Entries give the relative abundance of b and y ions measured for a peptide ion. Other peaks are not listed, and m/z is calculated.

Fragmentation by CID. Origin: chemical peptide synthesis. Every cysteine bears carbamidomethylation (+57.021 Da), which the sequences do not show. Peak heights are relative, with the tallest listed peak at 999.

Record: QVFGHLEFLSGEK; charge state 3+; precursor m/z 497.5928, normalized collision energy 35
147.113,13 [y1];167.092,1 [y3++];228.134,38 [b2]
267.150,32 [y5++];276.155,210 [y2];285.145,3 [b5++]
333.177,205 [y3];340.684,123 [y6++];341.687,18 [b6++]
375.203,5 [b3];405.206,12 [y7++];406.208,18 [b7++]
420.209,386 [y4];432.224,9 [b4];461.748,192 [y8++]
530.277,50 [y9++];533.293,191 [y5];558.788,718 [y10++]
569.283,20 [b5];579.801,4 [b10++];608.311,14 [b11++]
632.322,999 [y11++];672.833,21 [b12++];680.361,316 [y6]
682.367,41 [b6];809.404,122 [y7];811.410,11 [b7]
922.488,44 [y8];958.478,3 [b8]

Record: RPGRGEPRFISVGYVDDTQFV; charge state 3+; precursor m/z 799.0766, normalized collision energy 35
254.161,161 [b2];262.656,19 [b5++];265.155,66 [y2]
311.183,6 [b3];327.178,361 [b6++];393.213,26 [y3]
453.754,39 [b8++];467.284,13 [b4];494.261,44 [y4]
524.305,18 [b5];527.289,24 [b9++];583.831,27 [b10++]
609.288,49 [y5];627.347,45 [b11++];653.348,86 [b6]
676.881,119 [b12++];705.392,546 [b13++];724.315,49 [y6]
786.923,202 [b14++];823.383,22 [y7];823.415,22 [y14++]
836.458,156 [b15++];893.971,999 [b16++];936.462,27 [y16++]
951.484,365 [b17++];1002.008,49 [b18++];1043.024,46 [y18++]
1043.468,46 [y9];1053.570,9 [b9];1066.038,555 [b19++]
1071.534,870 [y19++];1120.061,182 [y20++];1139.572,83 [b20++]
1142.536,10 [y10];1166.654,4 [b10];1229.568,12 [y11]
1253.686,6 [b11];1342.652,6 [y12];1352.755,13 [b12]
1489.721,1 [y13];1742.875,127 [y15];1871.917,1 [y16]
1928.939,4 [y17]

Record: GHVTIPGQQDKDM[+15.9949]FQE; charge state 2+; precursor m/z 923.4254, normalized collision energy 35
276.119,16 [y2];294.156,39 [b3];395.204,50 [b4]
423.187,16 [y3];508.288,176 [b5];517.257,1 [b10++]
570.223,13 [y4];581.304,6 [b11++];605.341,18 [b6]
621.259,3 [y10++];638.818,4 [b12++];662.362,8 [b7]
669.785,34 [y11++];685.250,8 [y5];712.335,16 [b13++]
726.327,11 [y12++];785.870,62 [b14++];790.421,21 [b8]
813.345,54 [y6];826.385,29 [y14++];849.899,242 [b15++]
894.915,11 [y15++];928.372,6 [y7];1033.506,36 [b10]
1056.430,13 [y8];1161.601,21 [b11];1184.489,7 [y9]
1241.510,29 [y10];1276.628,42 [b12];1338.563,999 [y11]
1423.663,23 [b13];1451.647,50 [y12];1552.695,70 [y13]
1570.732,31 [b14];1651.763,23 [y14];1698.790,1 [b15]

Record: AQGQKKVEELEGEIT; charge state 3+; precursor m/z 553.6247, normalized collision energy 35
200.103,5 [b2];233.150,27 [y2];257.124,1 [b3]
257.143,1 [b5++];321.190,1 [b6++];362.192,1 [y3]
370.724,2 [b7++];385.183,1 [b4];419.214,4 [y4]
435.246,5 [b8++];499.767,5 [b9++];556.309,1 [b10++]
620.830,26 [b11++];641.373,2 [b6];649.341,10 [b12++]
661.340,2 [y6];713.862,378 [b13++];730.386,6 [y13++]
740.441,1 [b7];770.404,999 [b14++];790.383,1 [y7]
794.415,1 [y14++];869.484,1 [b8];998.527,1 [b9]
1111.611,1 [b10]

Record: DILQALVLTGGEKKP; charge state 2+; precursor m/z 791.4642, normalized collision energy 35
229.118,86 [b2];244.166,137 [y2];342.202,179 [b3]
372.261,260 [y3];415.243,6 [y8++];470.261,117 [b4]
501.303,82 [y4];521.319,17 [y10++];541.298,640 [b5]
556.837,27 [y11++];558.325,66 [y5];615.346,365 [y6]
620.867,238 [y12++];654.382,690 [b6];677.409,554 [y13++]
716.394,685 [y7];733.932,309 [b14++];733.951,309 [y14++]
753.451,999 [b7];829.478,947 [y8];866.535,466 [b8]
928.546,969 [y9];967.582,446 [b9];1024.604,56 [b10]
1041.630,780 [y10];1081.625,134 [b11];1112.667,831 [y11]
1210.668,405 [b12];1240.726,303 [y12];1338.763,173 [b13]
1353.810,62 [y13];1466.858,322 [b14];1466.894,322 [y14]

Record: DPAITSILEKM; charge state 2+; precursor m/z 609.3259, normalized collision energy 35
213.087,56 [b2];278.153,150 [y2];284.124,403 [b3]
360.702,1 [y6++];397.208,304 [b4];407.196,93 [y3]
411.225,4 [y7++];498.256,157 [b5];503.286,14 [y9++]
520.280,138 [y4];534.800,204 [b10++];551.812,73 [y10++]
585.288,41 [b6];633.364,62 [y5];698.372,84 [b7]
720.396,232 [y6];811.456,184 [b8];821.444,999 [y7]
934.528,194 [y8];940.499,580 [b9];1005.565,68 [y9]
1068.594,158 [b10]

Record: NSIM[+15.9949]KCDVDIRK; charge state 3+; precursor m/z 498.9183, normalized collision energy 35
147.113,13 [y1];202.082,87 [b2];208.653,98 [y3++]
266.166,66 [y4++];295.652,18 [b5++];303.214,42 [y2]
315.166,1 [b3];315.700,999 [y5++];373.214,42 [y6++]
375.667,23 [b6++];416.298,724 [y3];433.181,125 [b7++]
453.229,99 [y7++];462.202,73 [b4];482.715,152 [b8++]
517.277,177 [y8++];531.325,664 [y4];540.228,89 [b9++]
590.794,598 [y9++];596.770,25 [b10++];630.393,177 [y5]
647.336,583 [y10++];674.821,132 [b11++];690.852,432 [y11++]
745.420,54 [y6];750.327,14 [b6];865.354,229 [b7]
905.451,30 [y7];964.423,11 [b8];1033.546,9 [y8]
1079.450,15 [b9]

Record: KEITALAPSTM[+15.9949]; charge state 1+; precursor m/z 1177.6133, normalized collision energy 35
354.133,5 [y3];371.229,15 [b3];451.186,89 [y4]
472.277,5 [b4];522.223,70 [y5];543.314,38 [b5]
635.307,19 [y6];656.398,144 [b6];706.344,23 [y7]
727.435,999 [b7];807.392,15 [y8];824.488,26 [b8]
911.520,49 [b9];920.476,8 [y9];1012.567,236 [b10]
1049.518,10 [y10]

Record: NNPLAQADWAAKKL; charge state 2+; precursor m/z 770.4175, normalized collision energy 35
229.093,14 [b2];260.197,55 [y2];326.146,32 [b3]
388.292,50 [y3];416.240,2 [y7++];439.230,32 [b4]
451.758,2 [y8++];459.329,49 [y4];510.267,70 [b5]
530.366,40 [y5];551.306,26 [y10++];607.848,8 [y11++]
638.326,70 [b6];640.823,15 [b12++];656.375,999 [y12++]
704.870,150 [b13++];709.363,53 [b7];713.396,194 [y13++]
716.445,426 [y6];824.390,182 [b8];831.472,85 [y7]
902.509,132 [y8];1010.469,38 [b9];1030.568,156 [y9]
1081.506,64 [b10];1101.605,205 [y10];1152.543,85 [b11]
1214.689,39 [y11];1280.638,50 [b12];1311.742,168 [y12]
1408.733,1 [b13]

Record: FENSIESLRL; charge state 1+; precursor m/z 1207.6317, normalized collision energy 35
391.161,16 [b3];401.287,18 [y3];478.193,24 [b4]
488.319,301 [y4];591.277,21 [b5];617.362,43 [y5]
720.320,28 [b6];730.446,58 [y6];807.352,17 [b7]
817.478,100 [y7];920.436,23 [b8];931.521,999 [y8]
1060.563,38 [y9];1076.537,489 [b9]

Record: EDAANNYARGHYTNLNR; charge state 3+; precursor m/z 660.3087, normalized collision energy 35
245.077,43 [b2];289.162,9 [y2];309.172,11 [y5++]
316.114,58 [b3];387.151,23 [b4];390.704,24 [y6++]
402.246,45 [y3];459.233,113 [y7++];487.744,116 [y8++]
501.194,21 [b5];503.223,14 [b9++];516.289,100 [y4]
531.734,102 [b10++];565.794,166 [y9++];600.263,323 [b11++]
601.313,335 [y10++];615.237,29 [b6];617.337,708 [y5]
681.795,191 [b12++];682.845,449 [y11++];732.319,70 [b13++]
739.866,245 [y12++];780.400,617 [y6];789.340,83 [b14++]
796.887,999 [y13++];832.406,564 [y14++];849.337,32 [b8]
867.925,554 [y15++];902.904,74 [b16++];917.459,53 [y7]
925.438,75 [y16++];974.480,74 [y8];1005.438,18 [b9]
1062.460,19 [b10];1199.519,6 [b11]

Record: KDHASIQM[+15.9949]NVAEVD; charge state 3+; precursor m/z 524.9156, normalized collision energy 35
191.098,1 [b3++];233.113,81 [y2];244.129,3 [b2]
270.132,1 [b5++];362.156,10 [y3];381.188,3 [b3]
390.704,10 [b7++];433.193,13 [y4];452.225,3 [b4]
464.221,4 [b8++];532.261,2 [y5];539.257,1 [b5]
570.777,32 [b10++];606.296,50 [b11++];646.304,6 [y6]
652.341,3 [b6];665.309,12 [y12++];670.817,739 [b12++]
720.351,999 [b13++];722.822,44 [y13++];780.400,1 [b7]
793.340,2 [y7];921.398,3 [y8];1041.478,1 [b9]
1140.547,1 [b10];1211.584,1 [b11]